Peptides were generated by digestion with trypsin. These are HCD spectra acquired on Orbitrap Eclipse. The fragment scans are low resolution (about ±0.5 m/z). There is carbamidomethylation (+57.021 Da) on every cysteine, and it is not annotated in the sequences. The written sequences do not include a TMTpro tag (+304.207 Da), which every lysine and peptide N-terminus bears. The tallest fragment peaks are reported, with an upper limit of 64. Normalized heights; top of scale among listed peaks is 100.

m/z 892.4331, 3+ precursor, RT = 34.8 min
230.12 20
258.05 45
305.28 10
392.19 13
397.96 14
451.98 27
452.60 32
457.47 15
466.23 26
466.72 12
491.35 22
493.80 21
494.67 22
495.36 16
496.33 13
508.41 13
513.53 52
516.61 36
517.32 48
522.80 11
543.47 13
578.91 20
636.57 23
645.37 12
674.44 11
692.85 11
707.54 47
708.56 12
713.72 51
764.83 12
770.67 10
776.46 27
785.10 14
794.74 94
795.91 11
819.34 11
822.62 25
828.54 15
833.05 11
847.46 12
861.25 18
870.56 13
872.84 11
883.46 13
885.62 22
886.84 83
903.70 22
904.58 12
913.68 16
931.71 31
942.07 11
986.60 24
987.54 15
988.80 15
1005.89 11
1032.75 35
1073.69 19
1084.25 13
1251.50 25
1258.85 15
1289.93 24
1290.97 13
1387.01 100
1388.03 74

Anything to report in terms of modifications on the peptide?
No, none.

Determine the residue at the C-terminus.
It is arginine (R).

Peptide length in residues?
Number of residues: 22.

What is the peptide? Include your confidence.
SVSESHTPCPSESTGDTVPLQR (prob. 99%)

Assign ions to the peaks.
513.53 y4 | 713.72 y6 +TV | 828.54 y7 +D | 885.62 y8 +G | 986.60 y9 +T | 1073.69 y10 +S | 822.62 y15^2 | 491.35 b2 +SV | 707.54 b4 +SE | 794.74 b5 +S | 931.71 b6 +H | 466.72 b6^2 | 1251.50 b21^2 | 913.68 b6-18 | 903.70 a6 | 645.37 y12^2 or b9^2 | 1032.75 b7 or b17^2 | 1289.93 y12 or b9 | 1387.01 y13 or b10 | 886.84 precursor-18^3 | 708.56 b4 13C | 795.91 b5 13C | 987.54 y9 13C